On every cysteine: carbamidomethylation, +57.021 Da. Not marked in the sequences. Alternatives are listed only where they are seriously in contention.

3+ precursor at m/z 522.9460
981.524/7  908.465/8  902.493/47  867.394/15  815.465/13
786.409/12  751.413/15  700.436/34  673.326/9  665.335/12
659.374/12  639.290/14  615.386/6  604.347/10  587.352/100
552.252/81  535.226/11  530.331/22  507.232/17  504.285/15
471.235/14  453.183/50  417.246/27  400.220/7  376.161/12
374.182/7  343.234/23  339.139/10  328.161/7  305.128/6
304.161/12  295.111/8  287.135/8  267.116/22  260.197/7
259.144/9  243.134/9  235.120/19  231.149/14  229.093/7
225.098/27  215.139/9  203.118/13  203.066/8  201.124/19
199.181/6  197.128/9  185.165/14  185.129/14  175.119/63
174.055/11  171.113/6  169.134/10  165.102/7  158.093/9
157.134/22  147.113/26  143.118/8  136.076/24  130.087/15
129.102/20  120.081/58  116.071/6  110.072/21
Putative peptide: SHNNVISDLGLLER [tentative, 60%] / SHNNVISDLGILER [tentative, 40%]
Neutral mass: 1565.816 Da
What each peak is, taking the likeliest candidate:
981.524/7[?]  908.465/8[?]  902.493/47[y_8]  867.394/15[b_8]  815.465/13[y_7]
786.409/12[?]  751.413/15[?]  700.436/34[y_6]  673.326/9[?]  665.335/12[b_6]
659.374/12[?]  639.290/14[?]  615.386/6[?]  604.347/10[?]  587.352/100[y_5]
552.252/81[b_5]  535.226/11[b_5-NH3]  530.331/22[y_4]  507.232/17[?]  504.285/15[?]
471.235/14[?]  453.183/50[b_4]  417.246/27[y_3]  400.220/7[y_3-NH3]  376.161/12[?]
374.182/7[?]  343.234/23[?]  339.139/10[b_3]  328.161/7[NNV internal]  305.128/6[?]
304.161/12[y_2]  295.111/8[?]  287.135/8[y_2-NH3]  267.116/22[?]  260.197/7[?]
259.144/9[?]  243.134/9[LE internal]  235.120/19[?]  231.149/14[?]  229.093/7[NN internal]
225.098/27[b_2]  215.139/9[LE-CO internal]  203.118/13[?]  203.066/8[SD internal]  201.124/19[IS internal]
199.181/6[?]  197.128/9[?]  185.165/14[?]  185.129/14[?]  175.119/63[y_1]
174.055/11[?]  171.113/6[LG internal]  169.134/10[?]  165.102/7[?]  158.093/9[y_1-NH3]
157.134/22[?]  147.113/26[?]  143.118/8[LG-CO internal]  136.076/24[?]  130.087/15[?]
129.102/20[?]  120.081/58[?]  116.071/6[?]  110.072/21[immonium H]

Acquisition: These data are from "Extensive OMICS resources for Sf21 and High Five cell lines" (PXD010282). The study covers Spodoptera frugiperda and Trichoplusia ni. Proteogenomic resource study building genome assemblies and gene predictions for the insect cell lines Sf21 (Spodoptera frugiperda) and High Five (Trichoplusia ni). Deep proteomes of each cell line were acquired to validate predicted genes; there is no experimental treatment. Sample conditions: strain: Sf21; material: cells; extract: tryptic peptides, high pH reversed-phase prefractionated; method: MaxQuant Andromeda peak list, HCD FTMS. Enzyme used for proteolysis: trypsin. Multiply charged fragments may be listed at their singly charged m/z, since the data were charge-deconvoluted.